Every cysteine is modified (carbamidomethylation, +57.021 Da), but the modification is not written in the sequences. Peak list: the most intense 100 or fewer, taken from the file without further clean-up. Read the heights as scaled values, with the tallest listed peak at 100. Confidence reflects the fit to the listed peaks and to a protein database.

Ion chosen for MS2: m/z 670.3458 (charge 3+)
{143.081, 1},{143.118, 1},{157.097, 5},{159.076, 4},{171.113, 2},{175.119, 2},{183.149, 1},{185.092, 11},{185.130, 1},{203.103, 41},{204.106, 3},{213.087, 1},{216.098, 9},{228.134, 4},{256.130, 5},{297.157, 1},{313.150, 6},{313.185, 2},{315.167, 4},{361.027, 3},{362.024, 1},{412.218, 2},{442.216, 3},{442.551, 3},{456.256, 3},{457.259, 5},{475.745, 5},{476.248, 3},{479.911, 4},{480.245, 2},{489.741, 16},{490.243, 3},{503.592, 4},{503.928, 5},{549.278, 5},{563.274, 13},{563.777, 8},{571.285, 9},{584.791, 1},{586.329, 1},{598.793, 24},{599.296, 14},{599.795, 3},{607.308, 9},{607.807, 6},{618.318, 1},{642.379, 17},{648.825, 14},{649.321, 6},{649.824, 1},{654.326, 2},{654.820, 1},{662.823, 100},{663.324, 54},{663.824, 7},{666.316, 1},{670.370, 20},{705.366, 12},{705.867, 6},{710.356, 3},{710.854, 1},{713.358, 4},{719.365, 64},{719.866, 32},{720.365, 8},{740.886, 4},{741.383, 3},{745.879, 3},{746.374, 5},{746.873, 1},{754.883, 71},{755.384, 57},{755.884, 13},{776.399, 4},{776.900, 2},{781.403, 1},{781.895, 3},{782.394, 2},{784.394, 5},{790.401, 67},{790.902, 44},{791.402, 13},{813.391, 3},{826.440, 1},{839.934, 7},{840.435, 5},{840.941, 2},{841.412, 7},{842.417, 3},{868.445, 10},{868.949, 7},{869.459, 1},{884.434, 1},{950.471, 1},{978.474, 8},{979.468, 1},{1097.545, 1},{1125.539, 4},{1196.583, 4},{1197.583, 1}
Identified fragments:
y2 +SP 203.103
b4 456.256
b5 +D 571.285
b7 +AA 713.358
b8 +A 784.394
b9 +G 841.412
b10 +H 978.474
b10 2+ 489.741
b11 +F 1125.539
b11 2+ 563.274
b12 +A 1196.583
b12 2+ 598.793
b13 2+ +Q 662.823
b14 2+ +I 719.365
b15 2+ +A 754.883
b16 2+ +A 790.401
b17 2+ +V 839.934
b18 2+ +G 868.445
y2-H2O 185.092
y3-H2O 256.130
y4-H2O 313.150
y5-H2O 412.218
b14-H2O 2+ 710.356
b15-H2O 2+ 745.879
b15-NH3 2+ 746.374
b16-H2O 2+ 781.403
b16-NH3 2+ 781.895
a11 1097.545
internal AA 143.081
internal AV-CO 143.118
internal VG 157.097
internal AS 159.076
internal AV 171.113
internal IA 185.130
internal GAS 216.098
internal AVG 228.134
internal AQI 313.185
internal VGAS 315.167
y2 13C 204.106
b10 2+ 13C 490.243
b11 2+ 13C 563.777
b12 2+ 13C 599.296
b12 2+ 13C2 599.795
b13 2+ 13C 663.324
b13 2+ 13C2 663.824
b14-H2O 2+ 13C 710.854
b14 2+ 13C 719.866
b14 2+ 13C2 720.365
b15-NH3 2+ 13C 746.873
b15 2+ 13C 755.384
b15 2+ 13C2 755.884
b16-NH3 2+ 13C 782.394
b16 2+ 13C 790.902
b16 2+ 13C2 791.402
b17 2+ 13C 840.435
b17 2+ 13C2 840.941
b9 13C 842.417
b18 2+ 13C 868.949
b12 13C 1197.583
Hits:
#1 LRDADAAAGHFAQIAAVGASP (0.99)
Elemental formula: C87H137N27O28
Precursor error: +1.5 ppm
Matched intensity: 83%
Bonds covered: 15 of 20
Protein match: Soluble lytic murein transglycosylase SdpA (sdpA, A0A0H3C7P1)
Residues: 353-373
Species: Caulobacter vibrioides
Termini: one end was not made by the enzyme
Order not fixed by the main ion series: L1-A4, S20-P21

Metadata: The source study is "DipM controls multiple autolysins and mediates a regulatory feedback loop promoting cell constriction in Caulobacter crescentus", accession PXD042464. The biological material was derived from Caulobacter vibrioides. The sample: strain: NA1000 derivative; material: cells; extract: anti-FLAG co-immunoprecipitation after formaldehyde crosslinking. Protease for the digest: trypsin. Run on Q Exactive Plus, fragmented with HCD.